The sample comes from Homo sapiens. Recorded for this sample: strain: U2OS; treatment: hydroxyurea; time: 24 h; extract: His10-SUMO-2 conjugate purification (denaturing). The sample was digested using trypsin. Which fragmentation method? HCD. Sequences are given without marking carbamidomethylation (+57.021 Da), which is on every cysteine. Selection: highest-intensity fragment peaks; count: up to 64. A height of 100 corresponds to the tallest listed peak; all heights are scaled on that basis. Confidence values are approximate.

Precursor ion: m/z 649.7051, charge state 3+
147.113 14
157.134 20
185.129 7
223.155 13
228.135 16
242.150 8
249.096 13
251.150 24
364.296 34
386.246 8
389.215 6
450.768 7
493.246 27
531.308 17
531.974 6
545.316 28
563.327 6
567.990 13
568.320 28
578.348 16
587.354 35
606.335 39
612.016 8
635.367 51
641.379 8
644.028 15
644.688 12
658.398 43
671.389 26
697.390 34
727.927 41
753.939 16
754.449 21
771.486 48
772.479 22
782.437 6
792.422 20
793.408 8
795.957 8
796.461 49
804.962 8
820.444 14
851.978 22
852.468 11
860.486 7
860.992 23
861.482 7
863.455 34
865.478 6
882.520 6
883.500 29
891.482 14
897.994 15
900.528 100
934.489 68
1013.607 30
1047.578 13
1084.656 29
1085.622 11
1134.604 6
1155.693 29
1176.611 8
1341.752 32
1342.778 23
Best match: (carb)-AIQHLWAAIEIIRNQK [confident, 99%]
Modified residues: carbamylation on the N-terminus
Molecular formula: C88H143N27O23
Theoretical neutral mass: 1946.0850 Da
Species: Homo sapiens
Residues whose order the peaks leave open: A1-I2, N14-Q15
Identified fragments: 147.113 -> y1 | 389.215 -> y3 | 545.316 -> y4 | 658.398 -> y5 | 771.486 -> y6 | 386.246 -> y6++ | 900.528 -> y7 | 450.768 -> y7++ | 1013.607 -> y8 | 1084.656 -> y9 | 1155.693 -> y10 | 578.348 -> y10++ | 1341.752 -> y11 | 671.389 -> y11++ | 727.927 -> y12++ | 796.461 -> y13++ | 531.308 -> y13+++ | 860.486 -> y14++ | 228.135 -> b2 | 493.246 -> b4 | 606.335 -> b5 | 792.422 -> b6 | 863.455 -> b7 | 934.489 -> b8 | 1047.578 -> b9 | 1176.611 -> b10 | 641.379 -> y5-NH3 | 754.449 -> y6-NH3 | 882.520 -> y7-H2O | 883.500 -> y7-NH3 | 851.978 -> y14-NH3++ | 644.028 -> precursor-NH3+++ | 157.134 -> internal-AI-CO | 185.129 -> internal-AI | 223.155 -> internal-HL-CO | 242.150 -> internal-IQ | 251.150 -> internal-HL